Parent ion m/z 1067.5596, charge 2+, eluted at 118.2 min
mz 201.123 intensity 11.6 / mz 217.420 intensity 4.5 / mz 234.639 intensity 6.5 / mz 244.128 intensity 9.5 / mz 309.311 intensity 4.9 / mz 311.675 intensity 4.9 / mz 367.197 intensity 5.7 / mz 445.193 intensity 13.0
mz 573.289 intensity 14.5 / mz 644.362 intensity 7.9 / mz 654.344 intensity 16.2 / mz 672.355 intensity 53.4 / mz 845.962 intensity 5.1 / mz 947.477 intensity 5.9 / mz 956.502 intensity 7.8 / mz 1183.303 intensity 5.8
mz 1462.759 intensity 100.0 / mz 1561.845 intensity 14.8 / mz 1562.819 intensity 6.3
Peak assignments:
b2 201.123
y2-H2O 244.128
b4 445.193
b5 573.289
y6-H2O 644.362
b6-H2O 654.344
b6 672.355
y14 1462.759
y15 1561.845
Proposed sequence: SLEDKVPETTTGTILSLSDK
ID confidence: 60%
Could also be: none
Neutral mass: 2133.105 Da

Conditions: The sample was prepared from Aquifex aeolicus. Sample conditions: strain: VF5; material: cells; medium: SME mineral medium with thiosulfate under H2/CO2; time: late exponential phase; extract: total protein extract (5% SDS), S-Trap digestion. The enzyme used for digestion was trypsin. Mass spectrometer: Q Exactive. Fragmentation method: HCD.